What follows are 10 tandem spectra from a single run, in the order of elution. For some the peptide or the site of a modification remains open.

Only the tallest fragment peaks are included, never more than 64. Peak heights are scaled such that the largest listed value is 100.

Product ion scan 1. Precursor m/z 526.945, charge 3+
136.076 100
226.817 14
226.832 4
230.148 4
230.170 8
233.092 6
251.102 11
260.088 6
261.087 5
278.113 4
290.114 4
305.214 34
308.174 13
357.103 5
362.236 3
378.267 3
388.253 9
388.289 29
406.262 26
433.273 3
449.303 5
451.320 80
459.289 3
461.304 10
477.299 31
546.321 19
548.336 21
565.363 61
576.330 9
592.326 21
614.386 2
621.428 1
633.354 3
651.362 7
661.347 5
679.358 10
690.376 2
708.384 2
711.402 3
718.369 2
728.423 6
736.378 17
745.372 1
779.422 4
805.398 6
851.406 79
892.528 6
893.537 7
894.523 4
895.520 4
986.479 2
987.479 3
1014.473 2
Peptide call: [TMTpro]-TAS[Formyl]SGDYNK[TMTpro]
Assignment confidence: 0.75
Competing matches: [TMTpro]-TASS[Formyl]GDYNK[TMTpro] (0.10)
Same sequence; the site is what is uncertain.
Ion assignments (first sequence):
* 136.076 = Imm-Y
* 260.088 = internal S[Formyl]SG
* 278.113 = internal YN
* 305.214 = cleaved tag
* 378.267 = a(1)
* 406.262 = b(1)
* 449.303 = a(2)
* 451.320 = y(1)
* 459.289 = b(2)-18
* 477.299 = b(2)
* 548.336 = y(2)-17
* 565.363 = y(2)
* 592.326 = b(3)
* 651.362 = a(4)
* 661.347 = b(4)-18
* 679.358 = b(4)
* 708.384 = a(5)
* 711.402 = y(3)-17
* 718.369 = b(5)-18
* 728.423 = y(3)
* 736.378 = b(5)
* 851.406 = b(6)
* 986.479 = a(7)
* 987.479 = a(7) 13C
* 1014.473 = b(7)

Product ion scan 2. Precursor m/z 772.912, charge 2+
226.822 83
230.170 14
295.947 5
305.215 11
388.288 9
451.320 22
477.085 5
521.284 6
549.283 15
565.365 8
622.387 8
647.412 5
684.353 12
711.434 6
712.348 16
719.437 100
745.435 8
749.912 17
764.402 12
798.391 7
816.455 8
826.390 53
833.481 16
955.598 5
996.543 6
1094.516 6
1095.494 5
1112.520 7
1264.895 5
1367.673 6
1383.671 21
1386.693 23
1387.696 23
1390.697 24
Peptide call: [TMTpro]-S[Formyl]EYNPGNK[TMTpro]
Assignment confidence: 0.90
Competing matches: none
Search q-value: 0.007
Ion assignments:
* 305.215 = cleaved tag
* 451.320 = y(1)
* 521.284 = a(2)
* 549.283 = b(2)
* 565.365 = y(2)
* 622.387 = y(3)
* 684.353 = a(3)
* 712.348 = b(3)
* 719.437 = y(4)
* 764.402 = parent-17(2+)
* 798.391 = a(4)
* 816.455 = y(5)-17
* 826.390 = b(4)
* 833.481 = y(5)
* 996.543 = y(6)
* 1094.516 = b(7)

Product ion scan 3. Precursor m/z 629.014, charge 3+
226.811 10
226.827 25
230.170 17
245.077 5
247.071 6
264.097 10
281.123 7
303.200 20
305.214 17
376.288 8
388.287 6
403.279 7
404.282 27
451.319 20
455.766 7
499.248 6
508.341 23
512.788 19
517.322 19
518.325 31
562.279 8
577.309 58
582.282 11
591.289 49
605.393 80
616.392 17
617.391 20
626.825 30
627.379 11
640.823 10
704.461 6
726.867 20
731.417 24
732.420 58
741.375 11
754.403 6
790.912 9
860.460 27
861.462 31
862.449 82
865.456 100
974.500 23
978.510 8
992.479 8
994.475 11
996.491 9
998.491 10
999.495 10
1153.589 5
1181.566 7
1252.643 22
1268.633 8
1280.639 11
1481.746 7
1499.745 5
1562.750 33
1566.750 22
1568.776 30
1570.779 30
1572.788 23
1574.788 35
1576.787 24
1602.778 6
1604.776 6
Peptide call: unassigned

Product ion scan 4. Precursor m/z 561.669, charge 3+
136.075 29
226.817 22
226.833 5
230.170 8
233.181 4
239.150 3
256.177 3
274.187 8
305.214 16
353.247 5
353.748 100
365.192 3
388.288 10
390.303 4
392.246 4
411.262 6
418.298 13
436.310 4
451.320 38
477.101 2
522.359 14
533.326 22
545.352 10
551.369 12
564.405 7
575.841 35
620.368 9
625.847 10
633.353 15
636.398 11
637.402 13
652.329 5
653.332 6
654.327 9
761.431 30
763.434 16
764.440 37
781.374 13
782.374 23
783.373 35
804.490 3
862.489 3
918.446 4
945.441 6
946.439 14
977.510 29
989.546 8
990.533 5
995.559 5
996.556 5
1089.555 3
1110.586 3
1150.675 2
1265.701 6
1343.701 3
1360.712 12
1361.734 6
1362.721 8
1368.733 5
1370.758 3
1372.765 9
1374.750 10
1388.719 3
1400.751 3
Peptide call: [TMTpro]-LN[Deamidated]SLEDVRK[TMTpro]
Assignment confidence: 0.99
Competing matches: none
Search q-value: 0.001
Ion assignments:
* 305.214 = cleaved tag
* 353.748 = y(3)(2+)
* 390.303 = a(1)
* 411.262 = y(4)(2+)
* 418.298 = b(1)
* 451.320 = y(1)
* 533.326 = b(2)
* 575.841 = y(7)(2+)
* 633.353 = y(8)(2+)
* 804.490 = y(4)-17
* 862.489 = b(5)
* 977.510 = b(6)
* 1150.675 = y(7)
* 1265.701 = y(8)

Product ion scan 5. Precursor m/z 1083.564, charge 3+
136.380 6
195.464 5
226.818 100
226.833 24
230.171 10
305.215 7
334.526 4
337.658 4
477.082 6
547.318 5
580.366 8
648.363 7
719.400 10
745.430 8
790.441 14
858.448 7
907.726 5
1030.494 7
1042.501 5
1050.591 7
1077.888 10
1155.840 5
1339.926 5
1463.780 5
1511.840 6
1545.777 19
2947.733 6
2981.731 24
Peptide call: [TMTpro]-NQTAAFINENSQYK[TMTpro]GDYDEK[TMTpro] isolated at M+1
Assignment confidence: 0.90
Competing matches: none
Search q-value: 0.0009
Ion assignments:
* 305.215 = cleaved tag
* 547.318 = b(2)
* 580.366 = y(2)
* 648.363 = b(3)
* 719.400 = b(4)
* 790.441 = b(5)
* 858.448 = y(4)
* 1030.494 = y(6)
* 1050.591 = b(7)

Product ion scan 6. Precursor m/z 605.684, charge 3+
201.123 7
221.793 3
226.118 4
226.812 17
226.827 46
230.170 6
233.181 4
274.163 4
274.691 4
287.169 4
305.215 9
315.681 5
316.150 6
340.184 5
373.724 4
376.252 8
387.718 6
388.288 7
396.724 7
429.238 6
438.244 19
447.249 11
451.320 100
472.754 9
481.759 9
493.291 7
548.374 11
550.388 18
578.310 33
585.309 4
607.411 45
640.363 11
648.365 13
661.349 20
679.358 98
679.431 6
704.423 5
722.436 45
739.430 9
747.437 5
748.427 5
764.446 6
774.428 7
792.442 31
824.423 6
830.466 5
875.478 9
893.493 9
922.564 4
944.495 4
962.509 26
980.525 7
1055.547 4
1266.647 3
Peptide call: [TMTpro]-TGDTITSIN[Deamidated]GVK[TMTpro]
Assignment confidence: 0.90
Competing matches: none
Ion assignments:
* 201.123 = internal SI
* 305.215 = cleaved tag
* 316.150 = internal SIN[Deamidated]
* 451.320 = y(1)
* 550.388 = y(2)
* 578.310 = b(3)
* 607.411 = y(3)
* 661.349 = b(4)-18
* 679.358 = b(4)
* 704.423 = y(4)-18
* 722.436 = y(4)
* 764.446 = a(5)
* 774.428 = b(5)-18
* 792.442 = b(5)
* 875.478 = b(6)-18
* 893.493 = b(6)
* 962.509 = b(7)-18
* 980.525 = b(7)

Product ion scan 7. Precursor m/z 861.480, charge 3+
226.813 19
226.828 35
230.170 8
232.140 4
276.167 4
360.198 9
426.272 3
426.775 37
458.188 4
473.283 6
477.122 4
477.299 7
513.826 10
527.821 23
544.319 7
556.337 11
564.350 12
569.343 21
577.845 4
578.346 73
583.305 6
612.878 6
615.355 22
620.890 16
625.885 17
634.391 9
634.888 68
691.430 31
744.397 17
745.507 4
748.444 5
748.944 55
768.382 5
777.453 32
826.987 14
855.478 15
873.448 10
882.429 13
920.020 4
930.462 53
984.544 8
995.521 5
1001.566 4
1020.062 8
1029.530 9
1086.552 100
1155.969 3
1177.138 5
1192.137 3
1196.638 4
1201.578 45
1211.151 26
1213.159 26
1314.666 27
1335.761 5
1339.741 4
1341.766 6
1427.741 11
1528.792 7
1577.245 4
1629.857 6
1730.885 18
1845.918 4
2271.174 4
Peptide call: [TMTpro]-K[TMTpro]DTTTIIDGVGEEAAIQGR
Assignment confidence: 0.99
Competing matches: none
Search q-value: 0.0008
Ion assignments:
* 232.140 = y(2)
* 360.198 = y(3)
* 426.775 = b(2)(2+)
* 473.283 = y(4)
* 477.299 = b(3)(2+)
* 527.821 = b(4)(2+)
* 544.319 = y(5)
* 569.343 = b(5)-18(2+)
* 578.346 = b(5)(2+)
* 615.355 = y(6)
* 625.885 = b(6)-18(2+)
* 634.888 = b(6)(2+)
* 691.430 = b(7)(2+)
* 744.397 = y(7)
* 748.944 = b(8)(2+)
* 777.453 = b(9)(2+)
* 826.987 = b(10)(2+)
* 855.478 = parent-18(3+)
* 873.448 = y(8)
* 920.020 = b(12)(2+)
* 930.462 = y(9)
* 984.544 = b(13)(2+)
* 1020.062 = b(14)(2+)
* 1029.530 = y(10)
* 1086.552 = y(11)
* 1201.578 = y(12)
* 1314.666 = y(13)
* 1427.741 = y(14)
* 1528.792 = y(15)
* 1730.885 = y(17)
* 1845.918 = y(18)

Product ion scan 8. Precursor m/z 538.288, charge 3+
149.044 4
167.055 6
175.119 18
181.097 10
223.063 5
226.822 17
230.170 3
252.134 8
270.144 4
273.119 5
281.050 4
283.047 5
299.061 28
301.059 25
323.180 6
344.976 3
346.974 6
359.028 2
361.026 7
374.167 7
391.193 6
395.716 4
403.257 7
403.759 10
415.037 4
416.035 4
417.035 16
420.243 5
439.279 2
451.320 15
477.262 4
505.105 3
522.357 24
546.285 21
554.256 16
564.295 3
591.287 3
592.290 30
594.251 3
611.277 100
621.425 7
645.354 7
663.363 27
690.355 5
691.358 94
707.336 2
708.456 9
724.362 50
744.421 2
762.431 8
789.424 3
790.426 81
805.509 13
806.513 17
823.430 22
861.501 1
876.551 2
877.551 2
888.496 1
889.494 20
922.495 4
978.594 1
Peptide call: [TMTpro]-DGS[Formyl]VVVLGYTDR
Assignment confidence: 0.80
Competing matches: none
Ion assignments:
* 175.119 = y(1)
* 273.119 = y(2)-17
* 374.167 = y(3)-17
* 391.193 = y(3)
* 420.243 = b(1)
* 477.262 = b(2)
* 554.256 = y(4)
* 564.295 = a(3)
* 592.290 = b(3)
* 594.251 = y(5)-17
* 611.277 = y(5)
* 663.363 = a(4)
* 691.358 = b(4)
* 707.336 = y(6)-17
* 724.362 = y(6)
* 762.431 = a(5)
* 790.426 = b(5)
* 823.430 = y(7)
* 861.501 = a(6)
* 889.494 = b(6)
* 922.495 = y(8)

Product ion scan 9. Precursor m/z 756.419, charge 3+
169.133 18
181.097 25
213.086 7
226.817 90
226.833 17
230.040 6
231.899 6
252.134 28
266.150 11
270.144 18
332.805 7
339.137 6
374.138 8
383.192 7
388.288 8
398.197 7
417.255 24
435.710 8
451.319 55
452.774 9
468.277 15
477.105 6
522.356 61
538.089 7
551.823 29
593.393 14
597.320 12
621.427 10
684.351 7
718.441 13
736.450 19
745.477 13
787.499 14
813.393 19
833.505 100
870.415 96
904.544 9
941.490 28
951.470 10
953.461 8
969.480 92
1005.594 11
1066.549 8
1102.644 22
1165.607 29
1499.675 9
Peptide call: [TMTpro]-YESEGVPVPTAPS[Formyl]VAK[TMTpro]
Assignment confidence: 0.90
Competing matches: none
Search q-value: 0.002
Ion assignments:
* 213.086 = internal PS[Formyl]
* 252.134 = internal PTA-18
* 270.144 = internal PTA
* 383.192 = internal EGVP
* 417.255 = y(5)(2+)
* 451.319 = y(1)
* 452.774 = y(6)(2+)
* 468.277 = b(1)
* 522.356 = y(2)
* 551.823 = y(8)(2+)
* 597.320 = b(2)
* 621.427 = y(3)
* 684.351 = b(3)
* 718.441 = y(4)-18
* 736.450 = y(4)
* 813.393 = b(4)
* 833.505 = y(5)
* 870.415 = b(5)
* 904.544 = y(6)
* 941.490 = a(6)
* 951.470 = b(6)-18
* 969.480 = b(6)
* 1005.594 = y(7)
* 1102.644 = y(8)
* 1165.607 = b(8)

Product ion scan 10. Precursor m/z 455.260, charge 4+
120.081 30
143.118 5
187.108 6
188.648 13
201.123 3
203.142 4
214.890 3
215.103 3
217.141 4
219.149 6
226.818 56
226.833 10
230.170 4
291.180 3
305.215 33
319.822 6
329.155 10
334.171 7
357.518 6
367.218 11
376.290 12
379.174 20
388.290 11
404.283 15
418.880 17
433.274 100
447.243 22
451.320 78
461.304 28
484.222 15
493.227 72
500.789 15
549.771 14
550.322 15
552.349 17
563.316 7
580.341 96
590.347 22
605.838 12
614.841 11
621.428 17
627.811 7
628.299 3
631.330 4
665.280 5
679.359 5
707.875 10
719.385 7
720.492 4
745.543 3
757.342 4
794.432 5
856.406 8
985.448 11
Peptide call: [TMTpro]-VGEEVEIVGIK[TMTpro] plus a calcium ion in place of two protons (+37.947 Da), site not determined
Assignment confidence: 0.90
Competing matches: none
Ion assignments:
* 305.215 = cleaved tag
* 376.290 = a(1)
* 404.283 = b(1)
* 451.320 = y(1)
* 461.304 = b(2)
* 590.347 = b(3)
* 605.838 = y(8)-18(2+)
* 614.841 = y(8)(2+)
* 621.428 = y(3)
* 679.359 = y(9)(2+)
* 707.875 = y(10)(2+)
* 720.492 = y(4)
* 757.342 = b(4)
* 856.406 = b(5)
* 985.448 = b(6)

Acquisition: Enzyme: trypsin. Which instrument? Orbitrap Fusion Lumos.